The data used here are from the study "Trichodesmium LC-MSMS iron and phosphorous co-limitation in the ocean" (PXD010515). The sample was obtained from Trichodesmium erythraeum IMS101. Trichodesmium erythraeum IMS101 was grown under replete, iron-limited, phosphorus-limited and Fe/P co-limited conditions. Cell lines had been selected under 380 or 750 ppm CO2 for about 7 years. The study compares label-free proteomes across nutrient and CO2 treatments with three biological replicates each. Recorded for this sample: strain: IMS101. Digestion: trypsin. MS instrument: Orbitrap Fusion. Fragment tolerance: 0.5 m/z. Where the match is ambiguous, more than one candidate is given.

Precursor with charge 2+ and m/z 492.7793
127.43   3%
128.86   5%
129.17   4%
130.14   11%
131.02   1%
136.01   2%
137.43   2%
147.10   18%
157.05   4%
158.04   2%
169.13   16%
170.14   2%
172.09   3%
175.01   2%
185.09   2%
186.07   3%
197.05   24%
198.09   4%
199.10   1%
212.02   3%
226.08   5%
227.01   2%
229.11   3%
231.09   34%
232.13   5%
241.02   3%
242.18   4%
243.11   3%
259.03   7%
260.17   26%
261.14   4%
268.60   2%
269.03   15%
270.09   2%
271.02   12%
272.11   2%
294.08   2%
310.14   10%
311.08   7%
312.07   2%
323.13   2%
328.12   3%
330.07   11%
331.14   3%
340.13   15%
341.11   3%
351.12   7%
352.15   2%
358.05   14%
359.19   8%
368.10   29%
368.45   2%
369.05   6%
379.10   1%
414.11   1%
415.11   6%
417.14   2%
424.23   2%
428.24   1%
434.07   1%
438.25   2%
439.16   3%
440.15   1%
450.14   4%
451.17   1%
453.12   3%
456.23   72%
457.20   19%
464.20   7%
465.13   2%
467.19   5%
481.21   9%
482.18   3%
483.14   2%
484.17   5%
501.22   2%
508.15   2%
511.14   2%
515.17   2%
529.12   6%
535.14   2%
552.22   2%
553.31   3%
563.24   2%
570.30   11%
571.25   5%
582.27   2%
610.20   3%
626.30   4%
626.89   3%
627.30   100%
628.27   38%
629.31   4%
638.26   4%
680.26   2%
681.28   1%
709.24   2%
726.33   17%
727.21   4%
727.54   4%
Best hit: (-17.03)-QFVGNPVIK, 0.99
Modifications: cyclisation to pyroglutamate on the N-terminus
Formula: C47H73N11O12
Calculated mass: 983.5440 Da
Precursor mass error: +0.0 ppm
Share of listed intensity explained: 57%
Bonds covered: 7 of 8
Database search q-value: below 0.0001
Residues the ladder does not order: Q1-F2
Ions assigned: {"147.10": "y1", "231.09": "a2", "241.02": "b2-H2O", "259.03": "b2", "260.17": "y2", "330.07": "a3", "340.13": "b3-H2O", "358.05": "b3", "359.19": "y3", "415.11": "b4", "456.23": "y4", "457.20": "y4 isotope", "529.12": "b5", "553.31": "y5-NH3", "570.30": "y5", "571.25": "y5 isotope", "626.30": "b6", "627.30": "y6", "628.27": "y6 isotope", "726.33": "y7", "727.21": "y7 isotope"}